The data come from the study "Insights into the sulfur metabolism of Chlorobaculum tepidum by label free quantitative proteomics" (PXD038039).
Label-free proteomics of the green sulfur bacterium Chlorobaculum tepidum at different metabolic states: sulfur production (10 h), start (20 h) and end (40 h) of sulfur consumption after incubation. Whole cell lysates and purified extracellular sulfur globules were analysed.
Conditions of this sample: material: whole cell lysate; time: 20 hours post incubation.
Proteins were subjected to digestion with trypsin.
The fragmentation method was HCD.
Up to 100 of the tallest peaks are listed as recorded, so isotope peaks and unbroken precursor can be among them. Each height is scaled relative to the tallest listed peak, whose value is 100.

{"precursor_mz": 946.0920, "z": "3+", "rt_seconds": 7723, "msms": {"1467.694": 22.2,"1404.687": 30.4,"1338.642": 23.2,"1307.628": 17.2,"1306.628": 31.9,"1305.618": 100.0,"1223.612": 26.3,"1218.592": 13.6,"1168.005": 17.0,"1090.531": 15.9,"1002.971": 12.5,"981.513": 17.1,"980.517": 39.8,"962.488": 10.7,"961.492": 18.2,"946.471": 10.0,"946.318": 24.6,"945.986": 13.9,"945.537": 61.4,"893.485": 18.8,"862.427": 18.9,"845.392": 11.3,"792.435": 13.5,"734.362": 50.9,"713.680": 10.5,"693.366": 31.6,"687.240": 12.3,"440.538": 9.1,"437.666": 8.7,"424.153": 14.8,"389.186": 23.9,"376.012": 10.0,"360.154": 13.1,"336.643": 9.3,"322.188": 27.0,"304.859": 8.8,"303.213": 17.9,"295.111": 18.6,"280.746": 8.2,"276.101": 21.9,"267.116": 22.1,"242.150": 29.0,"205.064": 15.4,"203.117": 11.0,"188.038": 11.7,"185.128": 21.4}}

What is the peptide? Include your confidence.
IAGM(ox)IDESMDTDHVSQEVQPWEFR [near certain]

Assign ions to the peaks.
185.128 [b(2)] | 205.064 [int(GM(ox))] | 242.150 [b(3)] | 276.101 [int(AGM(ox))] | 322.188 [y(2)] | 389.186 [b(4)] | 734.362 [y(5)] | 845.392 [y(6)-NH3] | 862.427 [y(6)] | 961.492 [y(7)] | 962.488 [y(7) M+1] | 1090.531 [y(8)] | 1168.005 [y(19)^2] | 1218.592 [y(9)] | 1305.618 [y(10)] | 1306.628 [y(10) M+1] | 1307.628 [y(10) M+2] | 1404.687 [y(11)]

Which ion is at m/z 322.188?
It is y(2) at m/z 322.188: the last 2 residues (FR), charge 1+.